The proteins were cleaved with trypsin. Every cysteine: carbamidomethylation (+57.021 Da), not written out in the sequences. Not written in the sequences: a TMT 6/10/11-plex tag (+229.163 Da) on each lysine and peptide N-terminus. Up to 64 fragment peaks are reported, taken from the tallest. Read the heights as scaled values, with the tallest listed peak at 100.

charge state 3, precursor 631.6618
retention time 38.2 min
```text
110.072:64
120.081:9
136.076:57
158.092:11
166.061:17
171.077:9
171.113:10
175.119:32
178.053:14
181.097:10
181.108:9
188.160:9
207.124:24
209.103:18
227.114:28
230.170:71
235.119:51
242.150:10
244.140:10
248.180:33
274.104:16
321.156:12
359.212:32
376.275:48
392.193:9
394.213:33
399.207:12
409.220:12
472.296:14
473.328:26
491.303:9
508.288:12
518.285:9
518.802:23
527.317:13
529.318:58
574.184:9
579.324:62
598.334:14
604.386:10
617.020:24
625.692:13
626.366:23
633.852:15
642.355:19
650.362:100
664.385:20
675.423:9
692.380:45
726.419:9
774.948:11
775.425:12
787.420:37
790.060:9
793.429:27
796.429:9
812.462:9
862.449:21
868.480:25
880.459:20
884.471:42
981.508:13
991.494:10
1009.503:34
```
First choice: ELGYTSEPHAAVAYR (confident)
Formula: C82[13C]4H130N21[15N]O26 | Monoisotopic mass: 1891.9631 Da | Mass error: +0.2 ppm | Matched intensity: 66% | Bonds covered: 13 of 14 | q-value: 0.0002 | Precursor neutral mass: 1891.964 Da | Order not shown by the fragments: A13-Y14
Fragment ions: y6 (650.362) | intact tag (230.170) | immonium H (110.072) | y5 (579.324) | b3 (529.318) | immonium Y (136.076) | internal PH (235.119) | b4 (692.380) | y8 (884.471) | y7 (787.420) | b7 (1009.503) | y7++ (394.213) | b1 (359.212) | y1 (175.119) | b5 (793.429) | internal PH-CO (207.124) | b6-H2O (862.449) | a4 (664.385) | b6 (880.459) | internal HA (209.103) | b2 (472.296) | a7 (981.508) | y4 (508.288) | y3 (409.220) | y2-NH3 (321.156) | b5-H2O (775.425) | y1-NH3 (158.092) | internal AAV (242.150) | internal LG (171.113) | b7-H2O (991.494) | y3-NH3 (392.193) | internal HA-CO (181.108)